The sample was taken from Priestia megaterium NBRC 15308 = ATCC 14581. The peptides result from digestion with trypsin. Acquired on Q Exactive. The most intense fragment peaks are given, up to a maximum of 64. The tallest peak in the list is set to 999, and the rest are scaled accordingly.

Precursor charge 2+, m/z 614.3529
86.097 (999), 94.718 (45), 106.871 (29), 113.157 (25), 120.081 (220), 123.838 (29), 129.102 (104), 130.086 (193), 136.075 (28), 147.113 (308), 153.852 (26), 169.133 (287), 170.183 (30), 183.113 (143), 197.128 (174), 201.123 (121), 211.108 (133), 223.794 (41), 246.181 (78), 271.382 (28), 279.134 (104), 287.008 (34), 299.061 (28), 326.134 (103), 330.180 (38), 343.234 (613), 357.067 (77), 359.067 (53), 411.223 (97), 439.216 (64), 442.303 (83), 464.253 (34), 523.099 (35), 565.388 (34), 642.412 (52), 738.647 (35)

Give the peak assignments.
Imm-L/I at 86.097, Imm-F at 120.081, y1-H2O at 129.102, y1-NH3 at 130.086, y1 at 147.113, VP-CO internal at 169.133, a2 at 183.113, VP internal at 197.128, SL internal at 201.123, b2 at 211.108, y2 at 246.181, b3 at 326.134, y3 at 343.234, a4 at 411.223, b4 at 439.216, y4 at 442.303, y6 at 642.412

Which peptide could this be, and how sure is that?
[-17.0265]-QVDLFSLVPVK
How sure: confident

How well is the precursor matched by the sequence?
Expected m/z 614.3528; deviation +0.1 ppm.

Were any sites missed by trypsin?
Missed cleavages: none.